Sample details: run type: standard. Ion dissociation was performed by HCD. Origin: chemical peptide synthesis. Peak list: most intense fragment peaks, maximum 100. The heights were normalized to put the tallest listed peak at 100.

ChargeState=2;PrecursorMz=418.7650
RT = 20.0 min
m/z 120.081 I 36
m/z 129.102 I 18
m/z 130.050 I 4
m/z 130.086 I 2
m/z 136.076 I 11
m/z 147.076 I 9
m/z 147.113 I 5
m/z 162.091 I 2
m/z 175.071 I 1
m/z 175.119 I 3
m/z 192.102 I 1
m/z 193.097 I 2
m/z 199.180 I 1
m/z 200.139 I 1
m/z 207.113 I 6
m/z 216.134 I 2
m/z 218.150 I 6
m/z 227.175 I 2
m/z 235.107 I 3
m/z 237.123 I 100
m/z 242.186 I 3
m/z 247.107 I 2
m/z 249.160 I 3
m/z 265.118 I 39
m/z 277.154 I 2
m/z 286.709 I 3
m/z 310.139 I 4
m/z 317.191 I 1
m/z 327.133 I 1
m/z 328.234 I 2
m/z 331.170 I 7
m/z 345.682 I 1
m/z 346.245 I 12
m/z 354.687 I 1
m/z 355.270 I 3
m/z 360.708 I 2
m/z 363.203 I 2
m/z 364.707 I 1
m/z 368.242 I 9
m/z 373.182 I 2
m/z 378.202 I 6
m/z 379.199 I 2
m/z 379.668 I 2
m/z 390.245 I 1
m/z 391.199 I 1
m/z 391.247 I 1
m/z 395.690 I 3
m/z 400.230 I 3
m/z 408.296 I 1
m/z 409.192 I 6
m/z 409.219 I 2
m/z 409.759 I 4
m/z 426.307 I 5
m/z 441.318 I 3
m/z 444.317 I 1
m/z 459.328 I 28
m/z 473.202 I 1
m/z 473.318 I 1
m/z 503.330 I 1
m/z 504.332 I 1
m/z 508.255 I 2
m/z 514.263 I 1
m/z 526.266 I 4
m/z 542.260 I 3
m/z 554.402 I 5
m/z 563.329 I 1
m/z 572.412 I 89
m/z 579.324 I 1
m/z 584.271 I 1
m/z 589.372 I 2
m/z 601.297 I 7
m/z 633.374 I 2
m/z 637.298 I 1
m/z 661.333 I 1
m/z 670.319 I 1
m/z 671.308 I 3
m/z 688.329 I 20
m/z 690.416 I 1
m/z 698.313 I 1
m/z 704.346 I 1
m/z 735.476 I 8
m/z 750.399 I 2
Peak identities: 129.102 y1-H2O; 130.086 y1-NH3; 136.076 immonium Y; 147.113 y1; 199.180 II-CO internal; 200.139 y2-H2O; 218.150 y2; 227.175 II internal; 237.123 a2; 242.186 IK internal; 247.107 b2-H2O; 249.160 YI-CO internal; 265.118 b2; 277.154 YI internal; 286.709 y5^2; 328.234 y3-H2O; 346.245 y3; 355.270 IIK internal; 368.242 y6^2; 378.202 b3; 409.759 p-H2O^2; 426.307 IIKA internal; 441.318 y4-H2O; 459.328 y4; 572.412 y5; 690.416 b6; 735.476 y6
Peptide: TYIIKAK [99%]
Formula: C40H69N9O10
Calculated monoisotopic mass: 835.5167 Da
Error: -1.5 ppm
Backbone bonds with an ion: 6 of 6
Neutral mass: 835.515 Da